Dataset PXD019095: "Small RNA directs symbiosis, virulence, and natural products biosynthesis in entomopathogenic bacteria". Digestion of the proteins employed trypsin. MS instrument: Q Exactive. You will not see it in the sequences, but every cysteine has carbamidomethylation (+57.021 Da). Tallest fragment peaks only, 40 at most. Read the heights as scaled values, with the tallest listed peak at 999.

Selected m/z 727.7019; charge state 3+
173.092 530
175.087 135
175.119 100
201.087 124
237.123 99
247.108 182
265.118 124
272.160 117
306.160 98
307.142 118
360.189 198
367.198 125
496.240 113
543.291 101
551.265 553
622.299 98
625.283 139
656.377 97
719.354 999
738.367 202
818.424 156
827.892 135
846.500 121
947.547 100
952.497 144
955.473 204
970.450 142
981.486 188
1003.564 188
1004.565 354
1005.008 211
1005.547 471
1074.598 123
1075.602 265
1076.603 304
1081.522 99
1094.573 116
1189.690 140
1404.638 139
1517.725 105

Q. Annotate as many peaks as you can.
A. 173.092 [b2+], 272.160 [b3+], 367.198 [y3+], 496.240 [y4+], 625.283 [y5+], 738.367 [y6+], 827.892 [y13++], 952.497 [y8+], 955.473 [y16++], 1005.008 [y17++], 1404.638 [y11+], 1517.725 [y12+]

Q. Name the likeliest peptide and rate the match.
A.
1) TAVALAHLCYETLLEEGYK (99%)
Apparently also in the isolation window: EAVEATGATASVIYVPAPFCK [z=3] - 201.087 [b2+], 307.142 [y2+], 551.265 [y4+], 622.299 [y5+], 719.354 [y6+], 818.424 [y7+], 981.486 [y8+], 1094.573 [y9+]